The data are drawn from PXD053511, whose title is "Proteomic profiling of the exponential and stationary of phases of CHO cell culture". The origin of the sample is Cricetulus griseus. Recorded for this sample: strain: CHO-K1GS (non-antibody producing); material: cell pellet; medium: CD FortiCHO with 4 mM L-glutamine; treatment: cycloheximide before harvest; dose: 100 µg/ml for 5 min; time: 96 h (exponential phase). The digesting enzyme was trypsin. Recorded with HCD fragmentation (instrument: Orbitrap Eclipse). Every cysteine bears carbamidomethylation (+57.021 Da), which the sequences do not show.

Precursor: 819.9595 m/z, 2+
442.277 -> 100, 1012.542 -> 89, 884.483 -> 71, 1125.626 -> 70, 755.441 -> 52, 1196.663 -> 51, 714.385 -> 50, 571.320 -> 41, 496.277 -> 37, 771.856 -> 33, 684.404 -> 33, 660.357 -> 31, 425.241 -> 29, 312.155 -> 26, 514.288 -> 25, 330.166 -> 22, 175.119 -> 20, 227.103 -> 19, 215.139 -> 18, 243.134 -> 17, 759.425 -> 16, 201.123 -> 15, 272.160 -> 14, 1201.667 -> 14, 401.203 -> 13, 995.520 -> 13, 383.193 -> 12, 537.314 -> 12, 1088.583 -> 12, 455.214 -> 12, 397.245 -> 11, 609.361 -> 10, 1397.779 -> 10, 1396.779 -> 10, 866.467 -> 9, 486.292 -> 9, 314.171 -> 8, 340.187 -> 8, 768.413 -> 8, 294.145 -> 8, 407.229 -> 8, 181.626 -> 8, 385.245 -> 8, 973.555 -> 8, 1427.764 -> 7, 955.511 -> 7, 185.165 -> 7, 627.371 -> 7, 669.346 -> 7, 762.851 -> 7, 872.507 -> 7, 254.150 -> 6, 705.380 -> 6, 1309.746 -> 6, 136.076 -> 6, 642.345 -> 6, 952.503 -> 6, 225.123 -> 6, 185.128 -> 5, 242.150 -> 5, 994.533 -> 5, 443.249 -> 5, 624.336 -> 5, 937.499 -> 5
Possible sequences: {"ELSLALQEALEPAVR": 0.99}
Calculated mass: 1637.8988 Da
Precursor mass error: +3.4 ppm
Explained intensity: 63%
From protein: Exosome complex component MTR3 (Exosc6, A0A8C2LEA3)
Observed mass: 1637.904 Da
Order not fixed by the main ion series: E1-L2, Q7-A9, P12-V14
Annotation:
| m/z | ion |
|---|---|
| 175.119 | y1 |
| 442.277 | y4 |
| 571.320 | y5 |
| 684.404 | y6 |
| 1012.542 | y9 |
| 1125.626 | y10 |
| 1196.663 | y11 |
| 1309.746 | y12 |
| 1396.779 | y13 |
| 243.134 | b2 |
| 330.166 | b3 |
| 443.249 | b4 |
| 514.288 | b5 |
| 627.371 | b6 |
| 955.511 | b9 |
| 994.533 | y9-H2O |
| 995.520 | y9-NH3 |
| 225.123 | b2-H2O |
| 312.155 | b3-H2O |
| 425.241 | b4-H2O |
| 496.277 | b5-H2O |
| 609.361 | b6-H2O |
| 866.467 | b8-H2O |
| 937.499 | b9-H2O |
| 215.139 | a2 |
| 486.292 | a5 |
| 185.128 | int(LA) |
| 201.123 | int(LS) |
| 227.103 | int(EP) |
| 242.150 | int(LQ) |
| 254.150 | int(SLA-H2O) |
| 272.160 | int(SLA) |
| 314.171 | int(EAL) |
| 340.187 | int(LEP) |
| 385.245 | int(LSLA) |
| 1397.779 | y13 M+1 |
Probably co-isolated: LVPELDTIVPLESSK (2+, m/z 820.46): y6 660.357, y7 759.425, b7 768.413, y8 872.507, y9 973.555, y10 1088.583, y11 1201.667, y13 1427.764